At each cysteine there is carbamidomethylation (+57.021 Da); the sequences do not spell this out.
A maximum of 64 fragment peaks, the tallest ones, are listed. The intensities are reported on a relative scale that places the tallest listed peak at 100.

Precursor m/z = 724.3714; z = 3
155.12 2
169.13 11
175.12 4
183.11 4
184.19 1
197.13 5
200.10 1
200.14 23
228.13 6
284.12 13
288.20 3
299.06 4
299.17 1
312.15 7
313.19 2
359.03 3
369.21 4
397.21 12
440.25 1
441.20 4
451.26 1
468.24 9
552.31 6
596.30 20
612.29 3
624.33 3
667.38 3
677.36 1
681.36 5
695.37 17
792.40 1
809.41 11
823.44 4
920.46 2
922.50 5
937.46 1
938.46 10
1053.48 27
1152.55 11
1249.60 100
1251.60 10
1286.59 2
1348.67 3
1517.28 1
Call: NLPGEIAQVPVDEQETYLR
Certainty: very strong, 99%
Next best: none in contention
Precursor mass error: +0.8 ppm
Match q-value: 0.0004
Ion assignments:
1249.60  y10
1053.48  y8
200.14  a2
596.30  int(PGEIAQ)
695.37  b7
284.12  int(PGE)
397.21  int(LPGE)
1152.55  y9
169.13  int(VP-CO)
809.41  y6
938.46  y7
468.24  int(PGEIA)
312.15  int(PVD)
552.31  y4
228.13  b2
197.13  int(VP)
922.50  b9
681.36  y5
823.44  b8
441.20  int(PVDE)
175.12  y1
667.38  a7
1348.67  y11
288.20  y2
624.33  b6
920.46  y7-H2O
313.19  int(IAQ)
792.40  y6-NH3
677.36  b7-H2O
451.26  y3
200.10  int(AQ)
299.17  int(AQV)

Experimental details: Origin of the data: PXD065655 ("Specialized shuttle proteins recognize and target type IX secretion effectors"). organism=Flavobacterium johnsoniae. Conditions of this sample: strain: CJ1827 (streptomycin-resistant derivative of ATCC 17061); material: cell lysate; medium: Casitone Yeast Extract (CYE); extract: anti-GFP co-immunoprecipitation after DSSO cross-linking. Cleaved with trypsin. Instrument of acquisition: Q Exactive Plus. The peak lists were processed by MaxQuant, which moves fragments of known charge to their 1+ m/z.